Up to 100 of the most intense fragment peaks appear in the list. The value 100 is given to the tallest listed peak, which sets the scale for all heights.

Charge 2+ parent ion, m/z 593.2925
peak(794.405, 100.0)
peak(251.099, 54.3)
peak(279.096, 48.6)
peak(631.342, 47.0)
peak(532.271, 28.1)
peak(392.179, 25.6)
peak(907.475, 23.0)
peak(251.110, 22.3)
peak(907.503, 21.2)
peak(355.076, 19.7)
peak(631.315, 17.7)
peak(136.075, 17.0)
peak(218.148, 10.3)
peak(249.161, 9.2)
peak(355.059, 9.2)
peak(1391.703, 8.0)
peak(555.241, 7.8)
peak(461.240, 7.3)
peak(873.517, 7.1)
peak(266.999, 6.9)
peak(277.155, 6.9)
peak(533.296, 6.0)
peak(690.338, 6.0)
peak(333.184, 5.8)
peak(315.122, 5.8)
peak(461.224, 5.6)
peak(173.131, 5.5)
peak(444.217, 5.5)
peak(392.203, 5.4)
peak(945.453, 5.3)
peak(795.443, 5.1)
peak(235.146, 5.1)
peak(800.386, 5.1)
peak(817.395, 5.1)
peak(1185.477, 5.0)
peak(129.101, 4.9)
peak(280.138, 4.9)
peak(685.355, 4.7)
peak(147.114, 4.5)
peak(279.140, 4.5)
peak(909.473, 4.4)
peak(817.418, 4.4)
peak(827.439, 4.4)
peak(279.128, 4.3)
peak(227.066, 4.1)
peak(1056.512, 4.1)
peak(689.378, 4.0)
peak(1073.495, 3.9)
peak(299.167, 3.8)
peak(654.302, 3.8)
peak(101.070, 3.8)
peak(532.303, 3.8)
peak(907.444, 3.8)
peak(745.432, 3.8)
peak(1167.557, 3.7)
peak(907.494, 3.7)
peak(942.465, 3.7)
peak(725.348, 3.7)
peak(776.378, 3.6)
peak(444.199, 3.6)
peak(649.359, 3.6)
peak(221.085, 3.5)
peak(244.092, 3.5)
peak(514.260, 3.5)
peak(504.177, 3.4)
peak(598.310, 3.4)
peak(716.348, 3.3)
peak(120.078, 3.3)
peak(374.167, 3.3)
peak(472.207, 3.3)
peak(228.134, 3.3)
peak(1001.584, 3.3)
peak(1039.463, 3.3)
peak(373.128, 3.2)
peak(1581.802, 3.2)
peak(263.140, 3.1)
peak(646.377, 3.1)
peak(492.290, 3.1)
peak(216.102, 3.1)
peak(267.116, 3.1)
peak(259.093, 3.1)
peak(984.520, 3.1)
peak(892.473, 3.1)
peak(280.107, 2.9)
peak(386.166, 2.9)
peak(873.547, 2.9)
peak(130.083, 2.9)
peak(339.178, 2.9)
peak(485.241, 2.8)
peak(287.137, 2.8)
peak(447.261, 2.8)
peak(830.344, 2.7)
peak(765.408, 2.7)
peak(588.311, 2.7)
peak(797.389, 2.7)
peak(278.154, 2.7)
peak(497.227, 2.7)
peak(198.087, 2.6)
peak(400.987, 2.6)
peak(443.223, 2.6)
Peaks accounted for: 147.114 y1 +K, 218.148 y2 +A, 461.240 y4 +QD, 532.271 y5 +A, 631.342 y6 +V, 794.405 y7 +Y, 907.494 y8 +L, 279.096 b2 +DY, 392.179 b3 +L, 555.241 b4 +Y, 654.302 b5 +V, 725.348 b6 +A, 1039.463 b9 +QDA, 129.101 y1-H2O, 443.223 y4-H2O, 444.217 y4-NH3, 514.260 y5-H2O, 374.167 b3-H2O, 251.099 a2, 244.092 QD internal, 249.161 YL-CO internal, 263.140 YV internal, 277.155 YL internal, 386.166 AQDA internal, 447.261 LYVA internal, 101.070 imm. Q, 136.075 imm. Y
Top candidate: DYLYVAQDAK 99%
PTMs: none | Theoretical neutral mass: 1184.5714 Da | Mass error: -0.8 ppm | Matched intensity: 52% | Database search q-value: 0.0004 | From protein: acetyl-CoA C-acyltransferase (A0A0K0EJT4) | Protein positions: 316-325 | Measured neutral mass: 1184.570 Da

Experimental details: Taxon: Strongyloides stercoralis. Conditions of this sample: material: infective third-stage larvae (iL3); time: 3 days agar plate culture; extract: RapiGest SF in TEAB lysate, tryptic digest. Digestion of the proteins employed trypsin. Data acquired on TripleTOF 5600.